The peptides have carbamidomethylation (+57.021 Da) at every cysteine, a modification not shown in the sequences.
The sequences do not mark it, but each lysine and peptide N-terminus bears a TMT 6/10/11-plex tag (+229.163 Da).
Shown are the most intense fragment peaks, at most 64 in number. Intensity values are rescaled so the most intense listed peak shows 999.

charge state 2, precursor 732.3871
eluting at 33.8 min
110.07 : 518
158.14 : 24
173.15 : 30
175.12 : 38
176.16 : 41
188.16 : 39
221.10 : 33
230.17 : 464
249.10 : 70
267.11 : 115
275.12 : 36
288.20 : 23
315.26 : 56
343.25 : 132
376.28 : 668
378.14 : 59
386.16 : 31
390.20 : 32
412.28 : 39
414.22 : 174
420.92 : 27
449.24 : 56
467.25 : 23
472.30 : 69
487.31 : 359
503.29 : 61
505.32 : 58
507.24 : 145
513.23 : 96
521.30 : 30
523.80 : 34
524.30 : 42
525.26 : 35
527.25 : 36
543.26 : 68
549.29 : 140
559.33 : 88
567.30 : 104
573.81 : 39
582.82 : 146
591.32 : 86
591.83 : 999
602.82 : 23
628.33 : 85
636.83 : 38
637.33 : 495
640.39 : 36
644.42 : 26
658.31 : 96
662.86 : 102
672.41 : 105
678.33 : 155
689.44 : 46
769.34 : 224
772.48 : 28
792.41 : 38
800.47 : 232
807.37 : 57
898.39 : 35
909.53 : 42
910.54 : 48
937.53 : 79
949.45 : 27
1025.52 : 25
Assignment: LESLQHHEEL (confidence 0.98)
Molecular formula: C61[13C]4H103N16[15N]O21
Monoisotopic mass: 1462.7619 Da
Mass error: -1.5 ppm
Intensity explained: 26%
Cleavages seen: 6 of 9
Species: Mus musculus
Stretches of unproven order: H7-L10
Annotated peaks:
imm(H): 110.07
whole tag: 230.17
a1: 315.26
b1: 343.25
b2: 472.30
y4: 527.25
b3: 559.33
a4: 644.42
b4: 672.41
a5: 772.48
b5: 800.47
a6: 909.53
a6 M+1: 910.54
b6: 937.53

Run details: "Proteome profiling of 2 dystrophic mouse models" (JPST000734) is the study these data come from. This sample is of Mus musculus origin. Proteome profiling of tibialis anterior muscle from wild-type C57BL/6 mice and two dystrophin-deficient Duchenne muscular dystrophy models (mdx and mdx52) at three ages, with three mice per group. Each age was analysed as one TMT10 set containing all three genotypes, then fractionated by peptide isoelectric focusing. Sample conditions: strain: C57BL/6 background; material: tibialis anterior muscle; health: mixed: healthy and Duchenne muscular dystrophy models; multiplexed genotypes: wild type, mdx, mdx52 (3 mice each); fraction: IEF fraction 58. The digest was prepared with trypsin. Spectra were acquired by HCD fragmentation; the instrument was Q Exactive.